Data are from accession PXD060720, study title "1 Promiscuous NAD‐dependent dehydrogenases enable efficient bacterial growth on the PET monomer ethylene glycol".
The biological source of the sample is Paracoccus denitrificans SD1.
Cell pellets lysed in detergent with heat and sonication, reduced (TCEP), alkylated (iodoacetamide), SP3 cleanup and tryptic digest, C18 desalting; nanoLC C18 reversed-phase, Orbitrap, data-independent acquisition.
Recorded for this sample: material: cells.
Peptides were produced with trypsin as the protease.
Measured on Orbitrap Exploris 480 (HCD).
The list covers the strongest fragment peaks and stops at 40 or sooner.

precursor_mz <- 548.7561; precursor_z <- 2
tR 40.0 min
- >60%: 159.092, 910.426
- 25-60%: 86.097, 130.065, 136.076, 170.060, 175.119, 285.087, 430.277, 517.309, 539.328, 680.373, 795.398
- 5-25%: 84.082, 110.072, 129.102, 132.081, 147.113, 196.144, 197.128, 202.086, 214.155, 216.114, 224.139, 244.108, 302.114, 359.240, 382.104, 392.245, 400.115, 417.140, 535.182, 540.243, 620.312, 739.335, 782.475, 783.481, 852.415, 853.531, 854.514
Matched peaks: 86.097 is immonium L/I, 136.076 is immonium Y, 159.092 is immonium W, 175.119 is y1, 302.114 is b2, 359.240 is y3, 417.140 is b3, 430.277 is y4, 517.309 is y5, 540.243 is precursor-17(2+), 680.373 is y6, 795.398 is y7, 910.426 is y8
Best hit: WDDYSAAIR (confidence 99%)
Modifications: none | Mass error: -0.8 ppm | Explained intensity: 52% | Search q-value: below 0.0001 | Protein: ADP/GDP-polyphosphate phosphotransferase (Pden_4500, A1BAM0) | Organism: Paracoccus denitrificans | Neutral mass: 1095.498 Da | Stretches of unproven order: A7-I8